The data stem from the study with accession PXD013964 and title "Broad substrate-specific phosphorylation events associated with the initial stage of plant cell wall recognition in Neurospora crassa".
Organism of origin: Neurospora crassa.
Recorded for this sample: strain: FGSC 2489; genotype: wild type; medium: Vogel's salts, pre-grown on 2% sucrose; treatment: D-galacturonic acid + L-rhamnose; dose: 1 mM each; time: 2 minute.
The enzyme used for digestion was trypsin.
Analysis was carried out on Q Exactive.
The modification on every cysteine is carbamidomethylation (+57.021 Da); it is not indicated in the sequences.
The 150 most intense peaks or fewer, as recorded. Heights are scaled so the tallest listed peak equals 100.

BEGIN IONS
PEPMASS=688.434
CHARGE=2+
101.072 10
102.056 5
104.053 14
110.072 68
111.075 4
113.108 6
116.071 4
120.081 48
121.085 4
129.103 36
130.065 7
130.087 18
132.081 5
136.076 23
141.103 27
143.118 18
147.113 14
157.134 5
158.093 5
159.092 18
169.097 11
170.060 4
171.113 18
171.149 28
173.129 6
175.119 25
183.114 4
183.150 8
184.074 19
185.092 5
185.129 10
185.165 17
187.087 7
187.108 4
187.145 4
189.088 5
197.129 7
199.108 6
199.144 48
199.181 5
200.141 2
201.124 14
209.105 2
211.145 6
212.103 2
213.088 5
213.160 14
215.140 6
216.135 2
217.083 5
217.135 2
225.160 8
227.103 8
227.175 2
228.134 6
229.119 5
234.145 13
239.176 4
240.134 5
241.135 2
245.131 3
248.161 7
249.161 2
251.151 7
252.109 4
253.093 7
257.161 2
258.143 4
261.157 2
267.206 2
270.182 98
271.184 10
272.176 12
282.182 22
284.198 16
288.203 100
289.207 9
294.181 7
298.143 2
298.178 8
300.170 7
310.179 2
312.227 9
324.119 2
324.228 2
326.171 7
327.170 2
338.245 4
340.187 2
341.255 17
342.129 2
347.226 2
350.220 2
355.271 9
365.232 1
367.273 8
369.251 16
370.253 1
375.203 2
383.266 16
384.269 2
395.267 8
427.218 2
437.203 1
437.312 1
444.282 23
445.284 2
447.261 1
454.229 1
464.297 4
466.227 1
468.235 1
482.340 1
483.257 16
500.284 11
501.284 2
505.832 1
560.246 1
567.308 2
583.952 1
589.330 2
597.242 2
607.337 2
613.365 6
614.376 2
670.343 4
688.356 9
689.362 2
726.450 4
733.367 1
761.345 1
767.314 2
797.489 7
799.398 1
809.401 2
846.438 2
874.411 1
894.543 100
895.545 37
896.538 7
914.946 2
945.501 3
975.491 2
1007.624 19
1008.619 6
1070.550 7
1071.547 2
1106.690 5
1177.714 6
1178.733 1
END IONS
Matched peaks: 158.093 [y1-NH3], 171.149 [a2], 175.119 [y1], 199.144 [b2], 270.182 [b3], 271.184 [b3 iso1], 282.182 [LPA internal], 284.198 [AVL internal], 288.203 [y2], 289.207 [y2 iso1], 324.228 [LIP internal], 326.171 [IPD internal], 341.255 [a4], 369.251 [b4], 370.253 [b4 iso1], 383.266 [VAVL internal], 384.269 [VAVL internal iso1], 395.267 [LPAL internal], 482.340 [b5], 483.257 [y4-NH3], 500.284 [y4], 501.284 [y4 iso1], 613.365 [y5], 726.450 [y6], 797.489 [y7], 894.543 [y8], 895.545 [y8 iso1], 1007.624 [y9], 1008.619 [y9 iso1], 1106.690 [y10], 1177.714 [y11]
Candidates:
  VVAVLPALIPDIR | 99%
Formula: C65H114N16O16; Share of listed intensity explained: 45%; Cleavages seen: 10 of 12; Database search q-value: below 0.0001; From protein: Uncharacterized protein (NCU08413, Q7SC41); Protein positions: 2-14; Species: Neurospora crassa; Precursor neutral mass: 1374.853 Da